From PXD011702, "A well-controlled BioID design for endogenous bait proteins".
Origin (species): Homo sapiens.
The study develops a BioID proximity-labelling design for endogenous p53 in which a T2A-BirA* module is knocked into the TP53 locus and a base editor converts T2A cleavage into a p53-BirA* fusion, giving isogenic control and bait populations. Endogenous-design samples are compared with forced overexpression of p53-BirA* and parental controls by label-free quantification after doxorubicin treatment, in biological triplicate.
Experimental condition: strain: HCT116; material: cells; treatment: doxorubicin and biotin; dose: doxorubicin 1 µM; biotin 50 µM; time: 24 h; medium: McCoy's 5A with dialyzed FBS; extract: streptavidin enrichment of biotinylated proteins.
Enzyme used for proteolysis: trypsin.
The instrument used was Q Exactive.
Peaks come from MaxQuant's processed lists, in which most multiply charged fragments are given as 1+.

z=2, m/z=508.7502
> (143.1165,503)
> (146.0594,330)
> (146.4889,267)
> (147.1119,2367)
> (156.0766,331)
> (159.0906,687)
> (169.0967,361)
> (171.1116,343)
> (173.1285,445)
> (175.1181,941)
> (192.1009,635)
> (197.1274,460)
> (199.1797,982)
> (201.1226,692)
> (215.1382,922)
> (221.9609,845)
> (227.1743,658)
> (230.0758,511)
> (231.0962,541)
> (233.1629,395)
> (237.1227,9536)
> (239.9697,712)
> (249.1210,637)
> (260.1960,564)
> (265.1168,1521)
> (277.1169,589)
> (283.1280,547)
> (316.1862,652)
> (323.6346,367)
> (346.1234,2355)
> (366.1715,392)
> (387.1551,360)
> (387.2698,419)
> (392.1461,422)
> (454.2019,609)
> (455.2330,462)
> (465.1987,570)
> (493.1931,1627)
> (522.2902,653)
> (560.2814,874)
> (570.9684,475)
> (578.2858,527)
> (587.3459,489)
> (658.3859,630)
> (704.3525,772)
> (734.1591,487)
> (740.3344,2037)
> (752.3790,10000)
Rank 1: TYTEDFIK (prob. 0.95)
Modified residues: none
Chemical formula: C47H69N9O16
Share of listed intensity explained: 56%
Bond coverage: 4 of 7
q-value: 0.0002
Measured neutral mass: 1015.486 Da
Cleavage: one end was not made by the enzyme
Residues the ladder does not order: T1-Y2, T3-E4, D5-F6
Peak assignments: 147.1119 y1+ | 231.0962 internal-TE | 237.1227 a2+ | 260.1960 y2+ | 265.1168 b2+ | 346.1234 internal-TED | 392.1461 internal-EDF | 493.1931 internal-TEDF | 522.2902 y4+ | 752.3790 y6+